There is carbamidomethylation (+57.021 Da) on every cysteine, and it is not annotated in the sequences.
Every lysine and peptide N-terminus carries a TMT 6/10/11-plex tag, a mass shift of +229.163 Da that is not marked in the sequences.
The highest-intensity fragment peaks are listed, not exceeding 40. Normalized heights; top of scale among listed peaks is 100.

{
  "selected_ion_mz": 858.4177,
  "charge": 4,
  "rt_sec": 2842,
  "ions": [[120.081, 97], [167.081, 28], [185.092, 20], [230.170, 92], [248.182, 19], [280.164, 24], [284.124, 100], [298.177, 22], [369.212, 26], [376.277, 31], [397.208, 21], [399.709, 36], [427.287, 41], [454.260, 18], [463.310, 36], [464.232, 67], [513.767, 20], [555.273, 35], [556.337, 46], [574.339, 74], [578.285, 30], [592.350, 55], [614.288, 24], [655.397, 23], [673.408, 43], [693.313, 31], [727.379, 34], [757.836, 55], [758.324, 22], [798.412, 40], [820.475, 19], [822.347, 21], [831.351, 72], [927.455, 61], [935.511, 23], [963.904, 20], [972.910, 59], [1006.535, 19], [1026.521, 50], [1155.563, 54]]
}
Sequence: SHCIAEVENDEM[Oxidation]PADLPSLAADFVE[Dehydrated]SK (0.55); SHCIAEVENDEMPADLP[Oxidation]SLAADFVE[Dehydrated]SK (0.15); SHCIAEVENDEMP[Oxidation]ADLPSLAADFVE[Dehydrated]SK (0.15)
The site of the modification is ambiguous.
Source protein: Albumin (ALB, P02768); Location: 311-337; Organism: Homo sapiens
Assignments (best match): 376.28 is y(1), 463.31 is y(2), 574.34 is y(3), 673.41 is y(4), 820.48 is y(5), 935.51 is y(6), 1006.54 is y(7), 454.26 is b(2), 614.29 is b(3), 727.38 is b(4), 798.41 is b(5), 399.71 is b(5)^2, 927.46 is b(6), 464.23 is b(6)^2, 1026.52 is b(7), 513.77 is b(7)^2, 1155.56 is b(8), 578.29 is b(8)^2, 655.40 is y(4)-H2O, 822.35 is b(12)-NH3^2, 963.90 is b(15)-NH3^2, 167.08 is internal PS-H2O, 185.09 is internal PS, 280.16 is internal LPS-H2O, 284.12 is internal PAD, 298.18 is internal LPS, 369.21 is internal PSLA, 397.21 is internal PADL, 555.27 is internal PSLAAD, 120.08 is imm. F, 230.17 is whole tag

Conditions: The sample material stems from Homo sapiens. The digesting enzyme was trypsin. The peptide ions were fragmented by HCD; the mass spectrometer was Orbitrap Exploris 480.